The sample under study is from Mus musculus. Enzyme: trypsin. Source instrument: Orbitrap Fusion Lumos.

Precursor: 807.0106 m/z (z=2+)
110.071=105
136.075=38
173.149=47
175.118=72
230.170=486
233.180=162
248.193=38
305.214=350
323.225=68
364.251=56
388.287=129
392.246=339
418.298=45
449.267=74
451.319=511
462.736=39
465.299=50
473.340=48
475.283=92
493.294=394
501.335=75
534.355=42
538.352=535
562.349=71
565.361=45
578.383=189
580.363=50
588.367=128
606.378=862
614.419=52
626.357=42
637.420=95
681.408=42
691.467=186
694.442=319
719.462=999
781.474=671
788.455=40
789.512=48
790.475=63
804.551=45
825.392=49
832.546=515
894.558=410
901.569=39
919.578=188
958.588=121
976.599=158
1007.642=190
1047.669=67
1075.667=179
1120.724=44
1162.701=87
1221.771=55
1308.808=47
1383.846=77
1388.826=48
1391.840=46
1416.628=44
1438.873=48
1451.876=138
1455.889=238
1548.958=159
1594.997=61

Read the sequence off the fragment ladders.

A precursor at m/z 807.0106 with charge 2+ means a neutral mass of 1612.007 Da.

The y ladder begins at 19.018 (water plus a proton) and is read from the C-terminus:
y1 451.319: +432.301 = K(+304.21)
y2 538.352: +87.033 = S
y3 637.420: +99.068 = V
y4 694.442: +57.022 = G
y5 781.474: +87.032 = S
y6 894.558: +113.084 = L/I
y7 1007.642: +113.084 = L/I
y8 1120.724: +113.082 = L/I
y9 1221.771: +101.047 = T
From the final y ion to the full peptide (MH+): 391.24 = S with the terminal +304.21

b series, N-terminal end first, starting from the mass of a proton (1.007):
b1 392.246: +391.239 = S with the terminal +304.21
b2 493.294: +101.048 = T
b3 606.378: +113.084 = L/I
b4 719.462: +113.084 = L/I
b5 832.546: +113.084 = L/I
b6 919.578: +87.032 = S
b7 976.599: +57.021 = G
b8 1075.667: +99.068 = V
b9 1162.701: +87.034 = S
The last b ion falls 432.30 short of MH+ minus water, which corresponds to K(+304.21)

The spectrum matches (tmtpro)-STLIISGVSK(tmtpro), whose calculated mass is 1612.006 Da. The masses do not tell L from I, so that choice is not read from the ladders.

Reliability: confident, 99%
Annotation: whole tag 305.21, a1 364.25, b1 392.25, y1 451.32, a2 465.30, b2-H2O 475.28, b2 493.29, y2 538.35, a3 578.38, b3-H2O 588.37, b3 606.38, y3 637.42, a4 691.47, y4 694.44, b4 719.46, y5 781.47, a5 804.55, b5 832.55, y6 894.56, b6-H2O 901.57, b6 919.58, b7-H2O 958.59, b7 976.60, y7 1007.64, a8 1047.67, b8 1075.67, y8 1120.72, b9 1162.70, y9 1221.77